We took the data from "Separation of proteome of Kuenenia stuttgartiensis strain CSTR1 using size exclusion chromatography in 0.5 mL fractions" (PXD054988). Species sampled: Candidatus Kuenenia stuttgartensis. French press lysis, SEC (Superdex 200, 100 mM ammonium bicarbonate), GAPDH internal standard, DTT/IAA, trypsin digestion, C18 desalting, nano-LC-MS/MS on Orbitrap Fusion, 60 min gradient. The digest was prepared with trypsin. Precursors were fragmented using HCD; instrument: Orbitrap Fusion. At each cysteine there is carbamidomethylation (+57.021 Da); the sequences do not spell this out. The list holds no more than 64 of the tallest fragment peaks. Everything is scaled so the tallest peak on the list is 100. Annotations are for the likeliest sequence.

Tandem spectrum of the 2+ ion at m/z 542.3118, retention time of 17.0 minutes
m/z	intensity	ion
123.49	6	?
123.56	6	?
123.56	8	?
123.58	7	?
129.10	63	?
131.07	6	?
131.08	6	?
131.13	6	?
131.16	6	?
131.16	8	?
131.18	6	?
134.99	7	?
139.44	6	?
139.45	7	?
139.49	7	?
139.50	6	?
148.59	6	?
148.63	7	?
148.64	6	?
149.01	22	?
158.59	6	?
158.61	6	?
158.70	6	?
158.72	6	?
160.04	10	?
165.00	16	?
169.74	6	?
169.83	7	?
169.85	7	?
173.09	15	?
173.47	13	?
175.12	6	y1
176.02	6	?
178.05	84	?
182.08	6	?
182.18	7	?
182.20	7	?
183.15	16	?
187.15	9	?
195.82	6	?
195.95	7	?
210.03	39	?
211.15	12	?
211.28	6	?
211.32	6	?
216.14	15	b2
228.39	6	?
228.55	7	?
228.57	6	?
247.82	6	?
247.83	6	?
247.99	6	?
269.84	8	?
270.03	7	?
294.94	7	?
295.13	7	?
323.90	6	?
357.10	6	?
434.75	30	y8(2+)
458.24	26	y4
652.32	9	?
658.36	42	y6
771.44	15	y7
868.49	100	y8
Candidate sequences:
1) SKPLSIPGER - 99%
Modified residues: none
Calculated monoisotopic mass: 1082.6084 Da
Precursor error: +0.6 ppm
Explained intensity: 28%
Backbone bonds with an ion: 5 of 9
Protein match: Aminotransferase (aspAT, Q1PV12)
Residues: 241-250
Species: Kuenenia stuttgartiensis
Cleavage: one end was not made by the enzyme
Residues the ladder does not order: S1-K2, S5-I6, P7-E9